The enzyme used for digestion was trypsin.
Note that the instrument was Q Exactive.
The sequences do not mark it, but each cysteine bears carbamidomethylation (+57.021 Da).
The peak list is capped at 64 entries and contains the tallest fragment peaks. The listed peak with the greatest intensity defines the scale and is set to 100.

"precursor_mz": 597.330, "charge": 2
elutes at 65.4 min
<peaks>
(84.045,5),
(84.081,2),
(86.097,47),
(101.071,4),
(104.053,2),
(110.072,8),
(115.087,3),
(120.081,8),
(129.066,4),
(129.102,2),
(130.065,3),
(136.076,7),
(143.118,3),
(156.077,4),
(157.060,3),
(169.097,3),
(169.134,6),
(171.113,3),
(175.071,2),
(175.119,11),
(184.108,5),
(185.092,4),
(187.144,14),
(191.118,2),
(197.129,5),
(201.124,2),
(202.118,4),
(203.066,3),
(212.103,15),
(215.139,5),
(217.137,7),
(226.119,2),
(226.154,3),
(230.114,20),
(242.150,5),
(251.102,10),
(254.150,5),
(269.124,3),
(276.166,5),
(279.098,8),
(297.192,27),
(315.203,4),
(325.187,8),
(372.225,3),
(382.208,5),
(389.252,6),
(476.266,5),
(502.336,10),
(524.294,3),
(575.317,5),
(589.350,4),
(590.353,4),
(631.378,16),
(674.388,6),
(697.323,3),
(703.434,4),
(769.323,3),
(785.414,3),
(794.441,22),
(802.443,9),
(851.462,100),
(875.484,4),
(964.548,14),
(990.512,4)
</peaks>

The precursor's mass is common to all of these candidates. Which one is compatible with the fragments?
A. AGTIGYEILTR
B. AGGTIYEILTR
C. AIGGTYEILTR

A

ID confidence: very high
Peaks accounted for: 84.045: imm E-H2O, 86.097: imm L/I, 101.071: a2, 129.066: b2, 136.076: imm Y, 143.118: internal IG-CO, 171.113: internal IG, 175.119: y1, 187.144: internal TI-CO, 197.129: internal TI-H2O, 202.118: a3, 212.103: b3-H2O, 215.139: internal TI, 230.114: b3, 276.166: y2, 325.187: b4-H2O, 372.225: y3-NH3, 382.208: b5-H2O, 389.252: y3, 502.336: y4, 524.294: y9-H2O^2, 631.378: y5, 794.441: y6, 851.462: y7, 964.548: y8